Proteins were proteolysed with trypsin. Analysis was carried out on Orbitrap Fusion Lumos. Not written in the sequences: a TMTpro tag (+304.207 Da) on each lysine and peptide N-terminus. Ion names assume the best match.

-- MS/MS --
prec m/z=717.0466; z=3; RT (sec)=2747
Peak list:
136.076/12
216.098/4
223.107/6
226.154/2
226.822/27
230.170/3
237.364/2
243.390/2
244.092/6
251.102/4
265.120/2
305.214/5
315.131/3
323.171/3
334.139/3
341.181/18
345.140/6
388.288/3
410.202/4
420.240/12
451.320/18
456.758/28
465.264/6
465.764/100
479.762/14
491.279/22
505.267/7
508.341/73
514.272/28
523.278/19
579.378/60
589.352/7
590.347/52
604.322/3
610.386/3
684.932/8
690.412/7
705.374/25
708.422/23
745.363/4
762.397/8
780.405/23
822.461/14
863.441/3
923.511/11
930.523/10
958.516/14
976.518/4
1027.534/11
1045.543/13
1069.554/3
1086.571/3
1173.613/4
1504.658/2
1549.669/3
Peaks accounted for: 136.08 = immonium Y, 216.10 = int. TN, 223.11 = int. SY-CO, 244.09 = int. NE, 251.10 = int. SY, 265.12 = int. YT, 305.21 = cleaved tag, 315.13 = int. NEA, 345.14 = int. TNE, 420.24 = b1, 451.32 = y1, 491.28 = b2, 508.34 = y2, 579.38 = y3, 590.35 = b3, 690.41 = y4-H2O, 705.37 = b4, 708.42 = y4, 745.36 = b5-NH3, 762.40 = b5, 780.41 = y12 2+, 822.46 = y5, 863.44 = b6, 923.51 = y6, 958.52 = b7-H2O, 976.52 = b7, 1045.54 = b8-H2O, 1069.55 = y7-NH3, 1086.57 = y7, 1173.61 = y8
Suggested sequence: DAVN[Deamidated]GTISYTNEAGK
ID confidence: 0.99
Formula: C80[13C]14H151N19[15N]4O33
Calculated monoisotopic mass: 2148.1196 Da
Precursor error: -0.7 ppm
Observed mass: 2148.118 Da